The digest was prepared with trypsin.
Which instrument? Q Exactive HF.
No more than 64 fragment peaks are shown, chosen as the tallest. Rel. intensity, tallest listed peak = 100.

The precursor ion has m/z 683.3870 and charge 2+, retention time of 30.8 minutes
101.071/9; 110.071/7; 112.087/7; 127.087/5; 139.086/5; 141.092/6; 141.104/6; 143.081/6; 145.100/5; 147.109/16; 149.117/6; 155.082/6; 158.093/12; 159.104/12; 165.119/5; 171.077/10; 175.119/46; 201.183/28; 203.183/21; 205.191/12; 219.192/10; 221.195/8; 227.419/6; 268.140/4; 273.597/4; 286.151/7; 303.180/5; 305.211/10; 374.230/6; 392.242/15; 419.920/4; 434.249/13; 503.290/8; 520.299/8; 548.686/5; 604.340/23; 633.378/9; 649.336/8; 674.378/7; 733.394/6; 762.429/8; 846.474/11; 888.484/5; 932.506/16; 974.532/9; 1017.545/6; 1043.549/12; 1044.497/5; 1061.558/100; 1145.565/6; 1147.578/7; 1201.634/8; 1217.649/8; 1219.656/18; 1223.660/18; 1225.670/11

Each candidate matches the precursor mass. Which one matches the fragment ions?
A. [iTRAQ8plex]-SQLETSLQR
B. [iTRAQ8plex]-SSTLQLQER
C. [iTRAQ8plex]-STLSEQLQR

Candidate A. Matched b and y fragment ions: 11 for A, 3 for B and 4 for C.

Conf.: very high
Fragment matches:
101.071 → imm Q
112.087 → imm R-NH3
158.093 → y1-NH3
175.119 → y1
286.151 → y2-NH3
303.180 → y2
305.211 → whole tag
392.242 → b1
503.290 → y4
520.299 → b2
604.340 → y5
633.378 → b3
674.378 → prec-H2O^2
733.394 → y6
762.429 → b4
846.474 → y7
932.506 → b6-H2O
974.532 → y8